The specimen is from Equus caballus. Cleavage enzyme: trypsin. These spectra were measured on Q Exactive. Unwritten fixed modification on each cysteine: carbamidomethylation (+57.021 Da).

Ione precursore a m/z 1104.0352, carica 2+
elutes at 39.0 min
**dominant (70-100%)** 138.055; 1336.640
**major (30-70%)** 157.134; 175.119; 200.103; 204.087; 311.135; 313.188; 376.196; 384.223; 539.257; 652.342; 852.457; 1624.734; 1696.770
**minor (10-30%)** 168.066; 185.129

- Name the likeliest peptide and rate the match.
  * ALQAQASSNPEEESILYSNR (0.99)

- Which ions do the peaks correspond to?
  157.134 → a2
175.119 → y1
185.129 → b2
200.103 → int. QA
313.188 → b3
376.196 → y3
384.223 → b4
539.257 → y4
652.342 → y5
852.457 → y7
1336.640 → y11
1624.734 → y14

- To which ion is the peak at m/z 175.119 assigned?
  The peak at m/z 175.119 is assigned to y1, which represents the last residue (R), charge 1+.